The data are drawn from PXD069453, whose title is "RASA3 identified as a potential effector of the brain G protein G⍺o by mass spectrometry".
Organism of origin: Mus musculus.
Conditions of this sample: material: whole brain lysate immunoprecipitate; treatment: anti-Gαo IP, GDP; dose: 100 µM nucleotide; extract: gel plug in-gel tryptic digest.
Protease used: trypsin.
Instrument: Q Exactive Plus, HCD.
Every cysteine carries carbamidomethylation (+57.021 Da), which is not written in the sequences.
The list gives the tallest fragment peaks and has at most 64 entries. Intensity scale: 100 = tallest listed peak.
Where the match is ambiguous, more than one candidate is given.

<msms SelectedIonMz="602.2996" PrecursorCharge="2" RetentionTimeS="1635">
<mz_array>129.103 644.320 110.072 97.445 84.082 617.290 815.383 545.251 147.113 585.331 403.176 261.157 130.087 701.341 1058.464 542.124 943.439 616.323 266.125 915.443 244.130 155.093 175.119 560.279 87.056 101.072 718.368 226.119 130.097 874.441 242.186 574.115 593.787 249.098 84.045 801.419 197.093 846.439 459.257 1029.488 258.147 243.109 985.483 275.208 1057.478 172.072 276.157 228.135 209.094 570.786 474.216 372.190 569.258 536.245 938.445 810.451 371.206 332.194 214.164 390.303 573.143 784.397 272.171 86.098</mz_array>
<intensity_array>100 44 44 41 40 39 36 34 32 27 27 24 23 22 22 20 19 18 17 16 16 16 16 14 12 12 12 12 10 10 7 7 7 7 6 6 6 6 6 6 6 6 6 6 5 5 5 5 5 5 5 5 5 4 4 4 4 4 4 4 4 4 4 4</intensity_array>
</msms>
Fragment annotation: 147.113 (y1+ +K) | 261.157 (y2+ +N) | 560.279 (y5+ +GNQ) | 801.419 (y8+ +AAV) | 403.176 (b3+ +RMD) | 474.216 (b4+ +A) | 545.251 (b5+ +A) | 644.320 (b6+ +V) | 701.341 (b7+ +G) | 815.383 (b8+ +N) | 943.439 (b9+ +Q) | 1057.478 (b10+ +N) | 129.103 (y1-H2O+) | 130.087 (y1-NH3+) | 244.130 (y2-NH3+) | 371.206 (y3-H2O+) | 372.190 (y3-NH3+) | 784.397 (y8-NH3+) | 1029.488 (y10-H2O+) | 616.323 (a6+) | 915.443 (a9+) | 593.787 (precursor-NH3++) | 228.135 (internal AVG) | 84.045 (Q-NH3 immonium) | 84.082 (K-NH3 immonium) | 87.056 (N immonium) | 101.072 (Q immonium)
Assignment: RMDAAVGNQNK
Confidence in the match: 99%
Mods: none | Monoisotopic mass: 1202.5826 Da | Precursor error: +1.7 ppm | Share of listed intensity explained: 57% | Backbone bonds with an ion: 8 of 10 | From protein: [F-actin]-monooxygenase MICAL3 (Mical3, Q8CJ19) | Protein's organism: Mus musculus